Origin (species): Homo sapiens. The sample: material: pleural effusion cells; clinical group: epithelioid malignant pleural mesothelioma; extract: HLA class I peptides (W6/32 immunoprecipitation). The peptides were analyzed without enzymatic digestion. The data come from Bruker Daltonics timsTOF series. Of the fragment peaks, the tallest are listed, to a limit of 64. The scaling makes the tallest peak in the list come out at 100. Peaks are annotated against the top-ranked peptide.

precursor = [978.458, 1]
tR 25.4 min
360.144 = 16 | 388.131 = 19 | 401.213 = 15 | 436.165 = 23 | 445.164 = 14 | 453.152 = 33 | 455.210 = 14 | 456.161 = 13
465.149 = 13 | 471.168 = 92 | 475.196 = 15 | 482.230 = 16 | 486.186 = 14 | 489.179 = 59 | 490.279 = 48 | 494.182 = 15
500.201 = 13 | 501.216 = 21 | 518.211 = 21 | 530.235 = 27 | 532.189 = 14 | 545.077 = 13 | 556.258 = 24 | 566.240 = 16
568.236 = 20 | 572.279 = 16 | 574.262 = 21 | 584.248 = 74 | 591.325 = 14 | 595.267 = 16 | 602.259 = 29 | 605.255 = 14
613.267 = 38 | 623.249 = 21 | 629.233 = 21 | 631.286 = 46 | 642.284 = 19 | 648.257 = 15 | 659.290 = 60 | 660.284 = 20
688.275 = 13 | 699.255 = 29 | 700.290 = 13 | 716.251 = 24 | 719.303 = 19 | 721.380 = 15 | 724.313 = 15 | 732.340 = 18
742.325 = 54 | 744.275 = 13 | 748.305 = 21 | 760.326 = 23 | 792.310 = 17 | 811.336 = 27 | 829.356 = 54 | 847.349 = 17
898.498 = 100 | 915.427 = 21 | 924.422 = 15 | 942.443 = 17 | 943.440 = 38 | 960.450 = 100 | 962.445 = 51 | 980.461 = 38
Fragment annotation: 360.144 [a3]; 388.131 [b3]; 471.168 [b4-H2O]; 489.179 [b4]; 490.279 [y5]; 574.262 [a5]; 584.248 [b5-H2O]; 591.325 [y6]; 602.259 [b5]; 631.286 [a6]; 659.290 [b6]; 660.284 [b6+i]; 732.340 [a7]; 742.325 [b7-H2O]; 760.326 [b7]; 829.356 [b8-H2O]; 847.349 [b8]; 960.450 [prec-H2O]
Ranked matches:
* EEETLGTSL (near certain)
Molecular formula: C40H67N9O19 | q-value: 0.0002 | From protein: Torsin-1A-interacting protein 1 (TOR1AIP1, Q5JTV8) | Species: Homo sapiens | Precursor neutral mass: 977.451 Da | Order taken from the database: none